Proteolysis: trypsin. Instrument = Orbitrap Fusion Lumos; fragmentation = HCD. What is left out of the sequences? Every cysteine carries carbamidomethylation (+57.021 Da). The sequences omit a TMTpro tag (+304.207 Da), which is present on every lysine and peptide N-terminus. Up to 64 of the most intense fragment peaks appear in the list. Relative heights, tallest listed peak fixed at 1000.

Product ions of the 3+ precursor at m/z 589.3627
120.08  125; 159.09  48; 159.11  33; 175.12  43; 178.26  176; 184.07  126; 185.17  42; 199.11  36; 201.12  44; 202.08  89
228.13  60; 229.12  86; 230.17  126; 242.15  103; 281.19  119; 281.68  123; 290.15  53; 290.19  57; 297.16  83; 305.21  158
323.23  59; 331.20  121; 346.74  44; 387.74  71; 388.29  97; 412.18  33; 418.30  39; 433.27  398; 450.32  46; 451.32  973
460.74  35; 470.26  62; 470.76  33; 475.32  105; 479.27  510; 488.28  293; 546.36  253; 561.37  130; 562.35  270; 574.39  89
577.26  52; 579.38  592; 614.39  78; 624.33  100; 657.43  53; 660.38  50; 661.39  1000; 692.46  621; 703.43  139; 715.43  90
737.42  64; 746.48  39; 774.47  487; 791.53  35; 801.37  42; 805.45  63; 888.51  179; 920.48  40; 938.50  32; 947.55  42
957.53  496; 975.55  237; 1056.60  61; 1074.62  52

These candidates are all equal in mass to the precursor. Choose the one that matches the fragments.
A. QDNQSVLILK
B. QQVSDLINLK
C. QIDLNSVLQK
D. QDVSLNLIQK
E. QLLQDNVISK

The answer is C.

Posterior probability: 0.99
Ions assigned: 184.07 NS-H2O internal, 201.12 ID-CO internal, 202.08 NS internal, 228.13 LN internal, 229.12 ID internal, 242.15 LQ internal, 281.68 y2-NH3²⁺, 290.19 y2²⁺, 305.21 tag ion, 346.74 y3²⁺, 433.27 b1, 451.32 y1, 546.36 b2, 561.37 y2-H2O, 562.35 y2-NH3, 579.38 y2, 661.39 b3, 692.46 y3, 746.48 a4, 774.47 b4, 791.53 y4, 888.51 b5, 947.55 a6, 957.53 b6-H2O, 975.55 b6, 1056.60 b7-H2O, 1074.62 b7